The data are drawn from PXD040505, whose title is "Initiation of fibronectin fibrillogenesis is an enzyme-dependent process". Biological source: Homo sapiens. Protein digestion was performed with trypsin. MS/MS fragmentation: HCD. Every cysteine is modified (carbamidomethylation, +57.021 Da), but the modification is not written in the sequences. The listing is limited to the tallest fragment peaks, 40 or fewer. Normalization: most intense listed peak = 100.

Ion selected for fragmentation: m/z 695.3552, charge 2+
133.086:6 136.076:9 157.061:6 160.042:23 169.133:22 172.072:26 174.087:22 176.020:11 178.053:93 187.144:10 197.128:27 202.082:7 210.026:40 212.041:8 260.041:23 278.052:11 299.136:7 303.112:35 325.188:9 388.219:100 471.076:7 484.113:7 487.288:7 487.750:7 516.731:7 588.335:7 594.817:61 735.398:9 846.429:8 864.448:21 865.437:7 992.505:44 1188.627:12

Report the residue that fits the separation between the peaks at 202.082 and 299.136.
The residue mass of proline (P) is 97.053, which matches the gap of 97.054.

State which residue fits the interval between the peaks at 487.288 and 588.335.
They sit 101.047 apart, and that matches threonine (T) (residue mass 101.048).

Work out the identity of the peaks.
y4 388.219, y5 487.288, y6 588.335, y7 735.398, y8 864.448, y9 992.505, y11 1188.627, y11++ 594.817, b2 202.082, b3 299.136, y8-H2O 846.429, y9-H2O++ 487.750, a2 174.087, internal PV-CO 169.133, internal PV 197.128, internal PVQ 325.188

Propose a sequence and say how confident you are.
NSPVQEFTVPGSK - very strong, 99%

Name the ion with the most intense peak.
The ion y4 accounts for m/z 388.219: the last 4 residues (PGSK), charge 1+.

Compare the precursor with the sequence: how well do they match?
m/z calculated: 695.3541. Resulting error: +1.6 ppm.